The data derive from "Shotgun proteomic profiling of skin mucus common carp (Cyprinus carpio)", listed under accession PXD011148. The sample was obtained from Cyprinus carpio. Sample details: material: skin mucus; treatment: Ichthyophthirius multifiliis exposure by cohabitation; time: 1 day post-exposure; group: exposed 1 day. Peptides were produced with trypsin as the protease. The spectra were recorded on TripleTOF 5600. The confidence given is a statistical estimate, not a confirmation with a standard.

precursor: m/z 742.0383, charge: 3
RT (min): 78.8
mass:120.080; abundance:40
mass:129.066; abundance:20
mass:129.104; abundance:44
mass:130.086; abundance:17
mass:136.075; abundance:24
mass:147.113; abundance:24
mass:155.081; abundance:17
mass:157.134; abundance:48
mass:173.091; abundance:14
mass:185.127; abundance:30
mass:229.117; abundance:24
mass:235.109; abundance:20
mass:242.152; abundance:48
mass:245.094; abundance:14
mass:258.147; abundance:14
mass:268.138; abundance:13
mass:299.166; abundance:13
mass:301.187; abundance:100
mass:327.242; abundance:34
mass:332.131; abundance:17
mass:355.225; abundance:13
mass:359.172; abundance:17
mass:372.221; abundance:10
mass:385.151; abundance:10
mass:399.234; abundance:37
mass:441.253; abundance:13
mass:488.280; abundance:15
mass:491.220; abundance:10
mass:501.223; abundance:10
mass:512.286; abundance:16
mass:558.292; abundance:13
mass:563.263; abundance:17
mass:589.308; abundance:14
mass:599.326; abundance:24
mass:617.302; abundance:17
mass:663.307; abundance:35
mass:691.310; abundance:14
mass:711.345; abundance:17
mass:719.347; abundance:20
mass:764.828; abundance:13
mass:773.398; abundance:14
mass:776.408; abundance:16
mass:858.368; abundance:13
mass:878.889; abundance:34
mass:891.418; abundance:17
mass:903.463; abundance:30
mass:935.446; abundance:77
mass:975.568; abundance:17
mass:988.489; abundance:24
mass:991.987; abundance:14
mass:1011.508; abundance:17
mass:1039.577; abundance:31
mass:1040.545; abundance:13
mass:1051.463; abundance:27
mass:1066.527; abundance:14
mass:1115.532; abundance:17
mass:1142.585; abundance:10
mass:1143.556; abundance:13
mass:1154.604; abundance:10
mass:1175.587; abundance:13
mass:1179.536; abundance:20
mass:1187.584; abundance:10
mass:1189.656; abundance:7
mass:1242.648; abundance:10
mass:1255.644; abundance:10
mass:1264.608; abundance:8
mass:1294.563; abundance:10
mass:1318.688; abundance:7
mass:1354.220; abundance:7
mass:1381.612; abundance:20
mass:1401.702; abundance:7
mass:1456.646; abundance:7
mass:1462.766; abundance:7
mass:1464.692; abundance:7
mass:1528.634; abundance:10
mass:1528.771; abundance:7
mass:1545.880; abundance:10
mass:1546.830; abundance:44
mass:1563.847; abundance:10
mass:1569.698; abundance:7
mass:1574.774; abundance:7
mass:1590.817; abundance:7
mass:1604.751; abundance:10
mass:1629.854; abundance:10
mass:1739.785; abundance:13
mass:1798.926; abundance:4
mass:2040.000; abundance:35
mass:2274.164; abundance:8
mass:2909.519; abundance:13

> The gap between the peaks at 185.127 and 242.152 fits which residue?
The gap is 57.025, which matches glycine (G), residue mass 57.021.

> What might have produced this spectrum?
ALGIIDLFSDKC[+57.0215]DLSGM[+15.9949]APGK (99%)

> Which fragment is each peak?
301.187 = y3 | 935.446 = y17(2+) | 157.134 = a2 | 242.152 = b3 | 129.104 = y1-H2O | 120.080 = F immonium | 2040.000 = y19 | 663.307 = y7 | 878.889 = y16(2+) | 185.127 = b2 | 1051.463 = y10 | 147.113 = y1 | 1179.536 = y11 | 1381.612 = y13 | 130.086 = y1-NH3 | 891.418 = y9 | 776.408 = y8 | 512.286 = y6-CH4SO | 691.310 = y13(2+) | 991.987 = y18(2+) | 258.147 = internal LSG | 1739.785 = y16-NH3 | 764.828 = y14(2+) | 372.221 = y4 | 1294.563 = y12

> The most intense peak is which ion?
m/z 301.187 is labelled y3, which refers to the last 3 residues (PGK), charge 1+.

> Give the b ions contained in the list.
b2 and b3.

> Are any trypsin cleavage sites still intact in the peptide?
Missed cleavages: 1; C-terminal to K11.

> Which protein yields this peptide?
Serpin domain-containing protein (A0A8C1SV71), residues 295 to 315.